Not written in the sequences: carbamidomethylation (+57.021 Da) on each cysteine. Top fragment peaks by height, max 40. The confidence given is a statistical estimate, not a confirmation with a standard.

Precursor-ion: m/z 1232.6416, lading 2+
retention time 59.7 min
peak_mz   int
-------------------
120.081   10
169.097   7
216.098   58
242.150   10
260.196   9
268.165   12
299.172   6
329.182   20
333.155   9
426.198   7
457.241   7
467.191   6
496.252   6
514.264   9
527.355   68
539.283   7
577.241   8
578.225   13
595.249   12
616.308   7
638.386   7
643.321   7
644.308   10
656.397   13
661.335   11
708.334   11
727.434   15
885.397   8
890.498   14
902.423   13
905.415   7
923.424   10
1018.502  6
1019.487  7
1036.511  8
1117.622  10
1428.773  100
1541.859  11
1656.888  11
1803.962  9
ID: SQIQGFFDIPVDNLYAEPAVLK
Est. probability: 0.99
Molecular formula: C115H174N26O34
Monoisotopic mass: 2463.2686 Da
Matched intensity: 88%
Cleavages seen: 14 of 21
Protein match: Ribose-phosphate pyrophosphokinase 1 (PRPS1, P60891)
Species: Homo sapiens
Order not shown by the fragments: S1-Q2, P10-D12, N13-L14, P18-V20, L21-K22
Assigned peaks: imm(F) 120.081, internal-PA 169.097, b2 216.098, internal-QI 242.150, y2 260.196, internal-PAV 268.165, internal-IQG 299.172, b3 329.182, internal-QGF 333.155, internal-PVDN 426.198, b4 457.241, internal-GFFD 467.191, b5-H2O 496.252, b5 514.264, y5 527.355, internal-PVDNL 539.283, y6-H2O 638.386, b6-H2O 643.321, b6-NH3 644.308, y6 656.397, b6 661.335, y7 727.434, y8 890.498, b8-H2O 905.415, b8 923.424, b9-H2O 1018.502, b9-NH3 1019.487, b9 1036.511, y10 1117.622, y13 1428.773, y14 1541.859, y15 1656.888, y16 1803.962

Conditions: Sample organism: Homo sapiens. The experiment used HCD for fragmentation.